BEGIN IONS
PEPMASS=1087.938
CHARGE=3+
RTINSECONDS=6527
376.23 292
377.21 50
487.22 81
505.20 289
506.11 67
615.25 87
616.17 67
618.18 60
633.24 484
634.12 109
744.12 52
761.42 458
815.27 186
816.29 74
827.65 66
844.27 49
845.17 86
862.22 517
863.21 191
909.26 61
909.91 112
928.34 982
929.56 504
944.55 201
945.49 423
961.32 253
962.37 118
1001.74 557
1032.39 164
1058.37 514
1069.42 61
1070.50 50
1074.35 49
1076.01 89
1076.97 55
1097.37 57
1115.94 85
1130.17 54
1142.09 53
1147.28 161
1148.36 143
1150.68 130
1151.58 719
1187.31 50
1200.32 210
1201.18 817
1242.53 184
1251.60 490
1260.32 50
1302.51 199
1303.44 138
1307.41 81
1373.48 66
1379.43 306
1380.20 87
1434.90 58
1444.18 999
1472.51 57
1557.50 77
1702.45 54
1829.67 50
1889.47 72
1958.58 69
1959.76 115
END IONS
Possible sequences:
- (+229.16)-GASLSGLLPAQTSLEYALLDAVTQQEK(+229.16) [90%]
PTMs: a TMT 6/10/11-plex tag on the N-terminus and a TMT 6/10/11-plex tag on K27
Calculated mass: 3260.7910 Da
Explained intensity: 75%
Bond coverage: 14 of 26
Measured neutral mass: 3260.792 Da
Order not fixed by the main ion series: G1-L7, P9-E15
Assigned peaks: b26²⁺ (1444.18) | b8 (928.34) | b21²⁺ (1151.58) | b18²⁺ (1001.74) | y5 (862.22) | b19²⁺ (1058.37) | b23²⁺ (1251.60) | y3 (633.24) | y4 (761.42) | b17²⁺ (945.49) | b25²⁺ (1379.43) | y1 (376.23) | y2 (505.20) | y6 (961.32) | b22²⁺ (1200.32) | y5 M+1 (863.21) | b7 (815.27) | y9-H2O or b23-H2O²⁺ (1242.53) | y7 (1032.39) | y8 (1147.28) | y8 M+1 (1148.36) | y6 M+1 (962.37) | b16²⁺ (909.91) | y3 M+1 (634.12) | y3-H2O (615.25) | y5-NH3 (845.17) | b20²⁺ (1115.94) | y2-H2O (487.22) | b12-H2O (1307.41) | b7 M+1 (816.29) | y2 M+1 (506.11) | b15²⁺ (827.65) | y10 (1373.48) | b21-H2O²⁺ (1142.09) | y4-NH3 (744.12) | y1 M+1 (377.21) | y9 (1260.32) | y5-H2O (844.27) | y17-H2O²⁺ (1074.35)

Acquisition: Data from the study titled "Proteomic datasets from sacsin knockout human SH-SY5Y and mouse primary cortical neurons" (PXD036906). The sample comes from Mus musculus. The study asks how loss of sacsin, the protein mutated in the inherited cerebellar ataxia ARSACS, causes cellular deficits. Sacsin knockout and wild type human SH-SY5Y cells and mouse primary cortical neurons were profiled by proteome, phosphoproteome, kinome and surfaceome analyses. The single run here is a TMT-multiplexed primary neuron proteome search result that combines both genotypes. Digestion of the proteins employed trypsin. Which fragmentation method? CID. Fragments were measured at unit resolution, so match them within 0.5 m/z.